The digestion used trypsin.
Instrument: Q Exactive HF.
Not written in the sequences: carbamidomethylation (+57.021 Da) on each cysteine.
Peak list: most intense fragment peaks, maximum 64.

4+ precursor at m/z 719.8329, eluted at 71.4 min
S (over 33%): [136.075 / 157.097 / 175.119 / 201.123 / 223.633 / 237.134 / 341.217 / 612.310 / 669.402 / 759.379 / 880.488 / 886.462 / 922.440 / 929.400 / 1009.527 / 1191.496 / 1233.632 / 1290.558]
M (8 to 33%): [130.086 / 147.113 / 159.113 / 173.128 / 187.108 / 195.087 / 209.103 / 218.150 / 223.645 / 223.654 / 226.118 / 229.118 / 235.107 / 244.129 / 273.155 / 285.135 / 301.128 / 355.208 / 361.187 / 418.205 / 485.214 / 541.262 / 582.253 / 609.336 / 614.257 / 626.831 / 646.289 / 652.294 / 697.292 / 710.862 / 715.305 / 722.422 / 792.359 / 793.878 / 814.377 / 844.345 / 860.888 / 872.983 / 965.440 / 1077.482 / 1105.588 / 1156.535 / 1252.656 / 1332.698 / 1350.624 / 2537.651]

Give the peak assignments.
759.379 → y6
136.075 → imm Y
157.097 → a2
1191.496 → b10
201.123 → y2-NH3
929.400 → b8
237.134 → internal VH
922.440 → y7
612.310 → y5
1290.558 → b11
860.888 → b15^2+
1156.535 → y9
485.214 → b4
614.257 → b5
355.208 → y3
715.305 → b6
235.107 → internal FS
652.294 → b17^3+
209.103 → internal HA
301.128 → internal YH
792.359 → b14^2+
1350.624 → y11
793.878 → y13^2+
195.087 → internal GH
697.292 → b6-H2O
814.377 → b7
285.135 → internal HF
130.086 → y1-NH3
218.150 → y2
147.113 → y1

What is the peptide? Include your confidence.
SPYHETVDFDVHVGHFSYFEQHAK (99%)

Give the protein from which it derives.
Transmembrane emp24 domain-containing protein (KK1_030207, A0A151S058), residues 109 to 132.

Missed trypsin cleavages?
Zero missed sites.

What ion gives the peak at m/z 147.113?
The identity of the m/z 147.113 peak is y1: the last residue (K), charge 1+.

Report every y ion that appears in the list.
y1, y2, y3, y5, y6, y7, y9, y11 and y13.